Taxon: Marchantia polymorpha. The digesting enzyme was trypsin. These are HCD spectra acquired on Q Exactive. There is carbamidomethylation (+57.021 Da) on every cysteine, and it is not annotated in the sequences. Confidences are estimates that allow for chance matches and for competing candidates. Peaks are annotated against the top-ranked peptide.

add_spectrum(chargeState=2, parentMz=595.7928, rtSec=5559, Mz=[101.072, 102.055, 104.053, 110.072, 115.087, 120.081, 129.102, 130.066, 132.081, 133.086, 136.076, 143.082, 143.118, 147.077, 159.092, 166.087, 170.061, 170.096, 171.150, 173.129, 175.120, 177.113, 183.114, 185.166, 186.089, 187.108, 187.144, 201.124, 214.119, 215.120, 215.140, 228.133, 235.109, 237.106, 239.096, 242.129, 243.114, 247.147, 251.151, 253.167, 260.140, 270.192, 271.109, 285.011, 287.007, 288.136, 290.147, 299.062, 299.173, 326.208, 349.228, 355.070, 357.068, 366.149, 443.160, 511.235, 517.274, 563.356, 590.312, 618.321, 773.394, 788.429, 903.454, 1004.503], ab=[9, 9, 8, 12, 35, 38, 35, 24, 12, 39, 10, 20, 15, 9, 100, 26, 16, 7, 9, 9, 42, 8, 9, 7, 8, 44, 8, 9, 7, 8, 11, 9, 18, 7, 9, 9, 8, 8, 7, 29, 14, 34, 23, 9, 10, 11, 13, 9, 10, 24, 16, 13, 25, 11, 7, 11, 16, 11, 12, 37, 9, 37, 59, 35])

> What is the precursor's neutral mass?
A neutral mass of 1189.571 Da follows from (m/z − 1.00728) × 2.

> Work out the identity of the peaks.
mz,ion
159.092,immonium W
175.120,y1+
260.140,a2+
288.136,b2+
290.147,y2+
517.274,y4+
618.321,y5+
788.429,y7+
903.454,y8+
1004.503,y9+

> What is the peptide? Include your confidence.
WTDGLTNLDR (firm)

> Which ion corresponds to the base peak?
The peak at m/z 159.092 is immonium W: the immonium ion of tryptophan.

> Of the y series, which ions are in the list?
y1, y2, y4, y5, y7, y8 and y9.

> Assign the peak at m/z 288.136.
At m/z 288.136 the ion is b2+, which denotes the first 2 residues (WT), charge 1+.